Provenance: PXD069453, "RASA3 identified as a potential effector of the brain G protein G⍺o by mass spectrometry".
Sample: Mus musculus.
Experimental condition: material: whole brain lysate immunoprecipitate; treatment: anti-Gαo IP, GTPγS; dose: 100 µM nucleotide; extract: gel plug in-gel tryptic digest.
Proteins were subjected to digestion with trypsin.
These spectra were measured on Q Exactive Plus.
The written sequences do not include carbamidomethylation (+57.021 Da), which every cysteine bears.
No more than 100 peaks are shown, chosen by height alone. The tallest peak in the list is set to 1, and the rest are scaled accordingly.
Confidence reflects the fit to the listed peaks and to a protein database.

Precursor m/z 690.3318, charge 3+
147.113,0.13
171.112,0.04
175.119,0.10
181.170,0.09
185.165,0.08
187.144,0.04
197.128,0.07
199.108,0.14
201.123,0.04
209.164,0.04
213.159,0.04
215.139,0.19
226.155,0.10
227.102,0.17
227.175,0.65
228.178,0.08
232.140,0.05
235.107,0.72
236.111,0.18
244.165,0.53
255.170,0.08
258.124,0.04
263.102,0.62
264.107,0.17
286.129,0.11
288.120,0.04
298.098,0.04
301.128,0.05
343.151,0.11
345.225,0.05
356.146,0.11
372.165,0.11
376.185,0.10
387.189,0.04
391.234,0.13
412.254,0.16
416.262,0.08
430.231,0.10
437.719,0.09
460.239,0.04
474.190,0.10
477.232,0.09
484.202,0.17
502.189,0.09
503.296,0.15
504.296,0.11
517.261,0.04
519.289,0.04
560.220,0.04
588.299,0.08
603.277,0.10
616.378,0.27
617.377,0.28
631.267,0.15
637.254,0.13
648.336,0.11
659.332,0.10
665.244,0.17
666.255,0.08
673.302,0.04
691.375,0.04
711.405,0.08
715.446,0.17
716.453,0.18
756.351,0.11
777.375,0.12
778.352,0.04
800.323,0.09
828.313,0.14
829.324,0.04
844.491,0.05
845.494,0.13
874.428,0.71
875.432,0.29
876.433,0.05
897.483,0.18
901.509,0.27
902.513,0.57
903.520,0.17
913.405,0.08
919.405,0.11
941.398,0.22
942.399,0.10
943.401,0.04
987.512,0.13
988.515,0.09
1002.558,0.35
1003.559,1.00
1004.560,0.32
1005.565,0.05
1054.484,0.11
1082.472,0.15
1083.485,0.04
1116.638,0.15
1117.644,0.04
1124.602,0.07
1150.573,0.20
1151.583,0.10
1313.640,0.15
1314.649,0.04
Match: [+42.0106]-VLGFCHYYLPEEQFPK (probable)
PTMs: acetylation on the N-terminus
Elemental formula: C99H137N21O26S
Cleavages seen: 11 of 15
Source protein: Sodium/potassium-transporting ATPase subunit alpha-3 (Atp1a3, Q6PIC6)
Location: 542-557
Protein's organism: Mus musculus
Measured neutral mass: 2067.974 Da
Fragment matches: 147.113 y1, 244.165 y2, 391.234 y3, 519.289 y4, 648.336 y5, 777.375 y6, 874.428 y7, 437.719 y7 2+, 987.512 y8, 1150.573 y9, 1313.640 y10, 255.170 b2, 756.351 b6, 919.405 b7, 1082.472 b8, 913.405 b14 2+, 226.155 y2-H2O, 227.175 a2, 1054.484 a8, 356.146 int. PEE, 484.202 int. PEEQ, 631.267 int. PEEQF, 228.178 a2 13C, 875.432 y7 13C, 876.433 y7 13C2, 988.515 y8 13C, 1083.485 b8 13C, 1151.583 y9 13C, 1314.649 y10 13C